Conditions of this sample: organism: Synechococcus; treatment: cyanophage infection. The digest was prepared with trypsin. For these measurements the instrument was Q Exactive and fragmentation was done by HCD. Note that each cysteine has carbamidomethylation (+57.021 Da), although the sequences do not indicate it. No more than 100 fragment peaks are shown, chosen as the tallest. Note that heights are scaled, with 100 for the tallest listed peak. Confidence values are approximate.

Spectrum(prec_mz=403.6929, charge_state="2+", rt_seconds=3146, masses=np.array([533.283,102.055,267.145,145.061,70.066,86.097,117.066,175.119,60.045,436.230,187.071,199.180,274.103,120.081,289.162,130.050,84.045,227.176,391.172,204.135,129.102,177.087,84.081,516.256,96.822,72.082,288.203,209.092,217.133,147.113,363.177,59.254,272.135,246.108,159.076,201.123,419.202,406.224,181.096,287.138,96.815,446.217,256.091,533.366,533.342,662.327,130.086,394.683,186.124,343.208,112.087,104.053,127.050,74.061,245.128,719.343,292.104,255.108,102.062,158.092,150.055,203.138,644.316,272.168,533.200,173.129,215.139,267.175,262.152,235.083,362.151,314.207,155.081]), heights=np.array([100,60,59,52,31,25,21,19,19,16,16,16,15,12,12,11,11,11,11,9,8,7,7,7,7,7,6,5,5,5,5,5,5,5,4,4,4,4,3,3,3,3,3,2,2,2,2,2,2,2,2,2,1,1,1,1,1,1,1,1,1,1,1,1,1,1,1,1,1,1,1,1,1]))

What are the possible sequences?
SGEPFNR
Certainty: high, 99%
Other possibilities: none close

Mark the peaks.
a1 60.045
P immonium 70.066
E-H2O immonium 84.045
E immonium 102.055
R-NH3 immonium 112.087
a2 117.066
F immonium 120.081
b2-H2O 127.050
b2 145.061
y1-NH3 158.092
int. GE-CO 159.076
y1 175.119
int. GE 187.071
int. PF-CO 217.133
int. PF 245.128
a3 246.108
b3-H2O 256.091
y4²⁺ 267.145
y2-NH3 272.135
b3 274.103
y2 289.162
y3-NH3 419.202
y3 436.230
y4-NH3 516.256
y4 533.283
y5-H2O 644.316
y5 662.327
y6 719.343

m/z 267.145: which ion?
You are looking at y4²⁺ at m/z 267.145, which corresponds to the last 4 residues (PFNR), charge 2+.

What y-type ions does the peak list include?
y1, y2, y3, y4, y5 and y6.

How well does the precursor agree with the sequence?
With a calculated m/z of 403.6932, the error comes to -0.8 ppm.